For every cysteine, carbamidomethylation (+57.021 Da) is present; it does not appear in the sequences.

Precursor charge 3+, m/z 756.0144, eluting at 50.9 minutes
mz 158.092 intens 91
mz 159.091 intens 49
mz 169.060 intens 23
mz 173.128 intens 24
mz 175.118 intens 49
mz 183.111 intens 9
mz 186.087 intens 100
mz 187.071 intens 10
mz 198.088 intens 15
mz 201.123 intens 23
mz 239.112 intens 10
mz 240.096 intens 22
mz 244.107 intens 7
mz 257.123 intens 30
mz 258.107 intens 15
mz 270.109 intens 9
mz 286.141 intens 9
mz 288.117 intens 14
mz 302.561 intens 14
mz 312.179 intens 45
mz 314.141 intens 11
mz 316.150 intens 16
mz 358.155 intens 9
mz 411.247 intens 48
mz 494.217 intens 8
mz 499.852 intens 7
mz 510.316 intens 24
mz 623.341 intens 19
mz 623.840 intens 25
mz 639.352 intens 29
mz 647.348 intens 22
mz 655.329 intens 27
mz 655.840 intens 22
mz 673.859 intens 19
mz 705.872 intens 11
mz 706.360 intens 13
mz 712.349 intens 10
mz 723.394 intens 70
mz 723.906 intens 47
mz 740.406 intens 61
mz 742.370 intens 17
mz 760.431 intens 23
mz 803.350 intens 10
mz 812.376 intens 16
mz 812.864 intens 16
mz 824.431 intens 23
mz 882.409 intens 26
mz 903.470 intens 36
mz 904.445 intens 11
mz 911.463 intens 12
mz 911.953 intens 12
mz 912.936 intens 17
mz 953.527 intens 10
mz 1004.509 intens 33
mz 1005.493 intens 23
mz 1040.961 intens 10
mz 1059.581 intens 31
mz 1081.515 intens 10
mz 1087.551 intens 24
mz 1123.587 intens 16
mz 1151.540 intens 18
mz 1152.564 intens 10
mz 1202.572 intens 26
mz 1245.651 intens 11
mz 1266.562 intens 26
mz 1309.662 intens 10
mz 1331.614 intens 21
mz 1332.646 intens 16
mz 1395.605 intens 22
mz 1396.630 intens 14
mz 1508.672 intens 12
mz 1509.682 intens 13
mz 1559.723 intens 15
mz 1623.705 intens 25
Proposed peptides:
  NAAGETVDLEDM(+15.99)TYTEVVHR	0.99
Mods: oxidation on M12
Molecular formula: C94H148N26O37S
Theoretical neutral mass: 2265.0219 Da
Precursor mass error: -0.3 ppm
Share of listed intensity explained: 56%
Backbone bonds with an ion: 15 of 19
Protein match: Fatty acid synthase subunit beta (ASPBRDRAFT_194025, A0A1L9UV02)
Species: Aspergillus brasiliensis
Precursor neutral mass: 2265.021 Da
Order not fixed by the main ion series: N1-A2, E5-V7, D8-L9
Ion assignments:
186.087 → b2
158.092 → a2
740.406 → y6
175.118 → y1
411.247 → y3
312.179 → y2
903.470 → y7
1004.509 → y8
257.123 → b3
639.352 → y5
1266.562 → y10
1202.572 → y10-CH4SO
1623.705 → y13
510.316 → y4
1087.551 → y9-CH4SO
173.128 → int(TV-CO)
201.123 → int(TV)
169.060 → b2-NH3
1395.605 → y11
240.096 → b3-NH3
1331.614 → y11-CH4SO
1151.540 → y9
812.376 → y13^2+
316.150 → int(TVD)
258.107 → int(AGE)
1559.723 → y13-CH4SO
288.117 → int(GET)
314.141 → b4
803.350 → y13-H2O^2+
1040.961 → y18^2+
239.112 → b3-H2O
187.071 → int(GE)
270.109 → int(GET-H2O)
183.111 → int(TV-H2O)

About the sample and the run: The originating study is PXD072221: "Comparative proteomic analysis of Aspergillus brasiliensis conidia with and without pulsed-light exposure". The sample derives from Aspergillus brasiliensis CBS 101740. Recorded for this sample: strain: CBS 101740; material: conidia; treatment: untreated control; dose: 0 J/cm2. Digestion of the proteins employed trypsin. The data come from Q Exactive HF.